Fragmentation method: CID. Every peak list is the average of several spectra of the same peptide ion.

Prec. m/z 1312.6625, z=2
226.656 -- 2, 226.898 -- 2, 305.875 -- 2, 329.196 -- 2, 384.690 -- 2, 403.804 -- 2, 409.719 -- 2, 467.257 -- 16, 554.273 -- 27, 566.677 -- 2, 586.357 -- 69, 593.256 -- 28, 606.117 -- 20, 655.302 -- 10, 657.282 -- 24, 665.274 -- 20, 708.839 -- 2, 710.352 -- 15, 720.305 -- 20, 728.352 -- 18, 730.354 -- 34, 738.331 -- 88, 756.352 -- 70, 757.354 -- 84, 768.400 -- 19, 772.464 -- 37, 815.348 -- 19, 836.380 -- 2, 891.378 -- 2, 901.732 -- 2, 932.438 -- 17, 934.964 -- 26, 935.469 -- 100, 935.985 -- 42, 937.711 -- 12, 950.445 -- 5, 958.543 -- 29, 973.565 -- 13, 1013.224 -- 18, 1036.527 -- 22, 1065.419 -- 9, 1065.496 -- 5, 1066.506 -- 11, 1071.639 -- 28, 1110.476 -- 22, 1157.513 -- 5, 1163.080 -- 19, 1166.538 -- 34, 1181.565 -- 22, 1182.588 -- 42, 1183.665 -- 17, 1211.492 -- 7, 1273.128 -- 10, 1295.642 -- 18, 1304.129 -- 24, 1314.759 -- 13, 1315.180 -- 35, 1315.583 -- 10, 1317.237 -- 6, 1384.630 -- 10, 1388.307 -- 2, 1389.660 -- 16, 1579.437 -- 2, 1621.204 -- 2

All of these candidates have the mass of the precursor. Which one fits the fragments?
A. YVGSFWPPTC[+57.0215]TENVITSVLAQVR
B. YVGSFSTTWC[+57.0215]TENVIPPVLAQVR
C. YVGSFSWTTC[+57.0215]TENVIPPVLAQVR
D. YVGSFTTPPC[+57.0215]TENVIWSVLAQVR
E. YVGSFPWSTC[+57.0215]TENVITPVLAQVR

Result: D, YVGSFTTPPC[+57.0215]TENVIWSVLAQVR. b and y ions with a match: 4 for A, 3 for B, 3 for C, 12 for D and 3 for E.

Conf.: firm
What each peak is: 554.273: b5, 586.357: y5, 655.302: b6, 728.352: a7, 738.331: b7-H2O, 756.352: b7, 772.464: y7, 932.438: b9-H2O, 934.964: y16²⁺, 950.445: b9, 958.543: y8, 1071.639: y9, 1110.476: b10, 1181.565: y21²⁺, 1211.492: b11, 1304.129: p-NH3²⁺